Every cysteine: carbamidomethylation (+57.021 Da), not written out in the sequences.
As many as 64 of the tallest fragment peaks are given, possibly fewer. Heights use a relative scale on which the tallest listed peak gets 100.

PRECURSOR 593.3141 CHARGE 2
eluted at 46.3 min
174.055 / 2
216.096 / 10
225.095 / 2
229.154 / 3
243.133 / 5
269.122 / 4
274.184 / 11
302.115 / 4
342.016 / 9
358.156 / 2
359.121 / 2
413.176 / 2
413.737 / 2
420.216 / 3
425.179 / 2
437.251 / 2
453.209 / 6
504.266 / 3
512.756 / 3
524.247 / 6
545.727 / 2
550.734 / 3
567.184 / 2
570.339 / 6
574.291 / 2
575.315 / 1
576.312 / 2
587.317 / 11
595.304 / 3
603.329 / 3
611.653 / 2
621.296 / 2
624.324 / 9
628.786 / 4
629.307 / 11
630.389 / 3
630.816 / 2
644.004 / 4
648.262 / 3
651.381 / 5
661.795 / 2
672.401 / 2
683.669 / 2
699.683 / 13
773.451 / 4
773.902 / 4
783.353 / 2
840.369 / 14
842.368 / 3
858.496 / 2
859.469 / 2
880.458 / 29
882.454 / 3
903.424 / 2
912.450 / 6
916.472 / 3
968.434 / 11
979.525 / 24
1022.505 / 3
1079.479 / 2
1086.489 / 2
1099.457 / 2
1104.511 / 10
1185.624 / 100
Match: TSSHTLVADVR
Match probability: 0.25
Alternative assignments: none close
Observed mass: 1184.614 Da
Ion assignments:
174.055 / 2 [unknown]
216.096 / 10 [unknown]
225.095 / 2 [unknown]
229.154 / 3 [unknown]
243.133 / 5 [unknown]
269.122 / 4 [unknown]
274.184 / 11 [y2]
302.115 / 4 [unknown]
342.016 / 9 [unknown]
358.156 / 2 [unknown]
359.121 / 2 [unknown]
413.176 / 2 [b4]
413.737 / 2 [unknown]
420.216 / 3 [unknown]
425.179 / 2 [unknown]
437.251 / 2 [unknown]
453.209 / 6 [unknown]
504.266 / 3 [unknown]
512.756 / 3 [unknown]
524.247 / 6 [unknown]
545.727 / 2 [unknown]
550.734 / 3 [unknown]
567.184 / 2 [unknown]
570.339 / 6 [unknown]
574.291 / 2 [unknown]
575.315 / 1 [unknown]
576.312 / 2 [unknown]
587.317 / 11 [unknown]
595.304 / 3 [unknown]
603.329 / 3 [unknown]
611.653 / 2 [unknown]
621.296 / 2 [unknown]
624.324 / 9 [unknown]
628.786 / 4 [unknown]
629.307 / 11 [unknown]
630.389 / 3 [unknown]
630.816 / 2 [unknown]
644.004 / 4 [unknown]
648.262 / 3 [unknown]
651.381 / 5 [unknown]
661.795 / 2 [unknown]
672.401 / 2 [y6]
683.669 / 2 [unknown]
699.683 / 13 [unknown]
773.451 / 4 [y7]
773.902 / 4 [unknown]
783.353 / 2 [unknown]
840.369 / 14 [unknown]
842.368 / 3 [unknown]
858.496 / 2 [unknown]
859.469 / 2 [unknown]
880.458 / 29 [unknown]
882.454 / 3 [unknown]
903.424 / 2 [unknown]
912.450 / 6 [b9]
916.472 / 3 [unknown]
968.434 / 11 [unknown]
979.525 / 24 [y9-H2O]
1022.505 / 3 [unknown]
1079.479 / 2 [unknown]
1086.489 / 2 [unknown]
1099.457 / 2 [unknown]
1104.511 / 10 [unknown]
1185.624 / 100 [precursor]

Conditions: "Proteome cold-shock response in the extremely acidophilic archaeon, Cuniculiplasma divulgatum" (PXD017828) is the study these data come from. The material is from Cuniculiplasma divulgatum. Sample conditions: strain: S5 (JCM 30642T); material: cells; medium: modified DSMZ medium 88. Proteolysis: trypsin.